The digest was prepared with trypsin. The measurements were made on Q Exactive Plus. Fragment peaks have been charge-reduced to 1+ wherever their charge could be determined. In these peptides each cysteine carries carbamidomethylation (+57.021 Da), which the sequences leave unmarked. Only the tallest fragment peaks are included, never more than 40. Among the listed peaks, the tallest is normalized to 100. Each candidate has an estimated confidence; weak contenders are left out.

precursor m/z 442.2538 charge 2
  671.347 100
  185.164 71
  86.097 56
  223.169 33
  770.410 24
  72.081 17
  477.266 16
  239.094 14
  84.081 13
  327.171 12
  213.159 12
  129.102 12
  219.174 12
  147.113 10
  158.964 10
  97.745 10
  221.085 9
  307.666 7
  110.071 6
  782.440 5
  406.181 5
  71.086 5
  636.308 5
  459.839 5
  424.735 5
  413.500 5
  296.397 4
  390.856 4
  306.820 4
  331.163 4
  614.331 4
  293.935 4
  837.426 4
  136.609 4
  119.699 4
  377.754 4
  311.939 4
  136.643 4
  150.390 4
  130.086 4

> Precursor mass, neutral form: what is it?
The m/z less the proton mass (1.00728), all multiplied by 2, is 882.493 Da.

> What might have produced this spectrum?
* LVGHTQTK - very high, 99%

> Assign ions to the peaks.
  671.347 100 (y(6))
  185.164 71 (a(2))
  86.097 56 (imm. L/I)
  223.169 33 (unknown)
  770.410 24 (y(7))
  72.081 17 (imm. V)
  477.266 16 (y(4))
  239.094 14 (unknown)
  84.081 13 (imm. K-NH3)
  327.171 12 (y(6)-H2O^2)
  213.159 12 (b(2))
  129.102 12 (y(1)-H2O)
  219.174 12 (unknown)
  147.113 10 (y(1))
  158.964 10 (unknown)
  97.745 10 (unknown)
  221.085 9 (unknown)
  307.666 7 (y(5)^2)
  110.071 6 (imm. H)
  782.440 5 (unknown)
  406.181 5 (unknown)
  71.086 5 (unknown)
  636.308 5 (unknown)
  459.839 5 (unknown)
  424.735 5 (unknown)
  413.500 5 (unknown)
  296.397 4 (unknown)
  390.856 4 (unknown)
  306.820 4 (unknown)
  331.163 4 (int(TQT))
  614.331 4 (unknown)
  293.935 4 (unknown)
  837.426 4 (unknown)
  136.609 4 (unknown)
  119.699 4 (unknown)
  377.754 4 (unknown)
  311.939 4 (unknown)
  136.643 4 (unknown)
  150.390 4 (unknown)
  130.086 4 (y(1)-NH3)

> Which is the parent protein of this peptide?
Acetyl esterase/lipase (SAMN05444388_10663, A0A1M5PUU5), residues 235 to 242.

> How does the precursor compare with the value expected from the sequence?
A theoretical m/z of 442.2534 puts the error at +0.8 ppm.

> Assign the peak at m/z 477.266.
The annotation at m/z 477.266 is y(4), which stands for the last 4 residues (TQTK), charge 1+.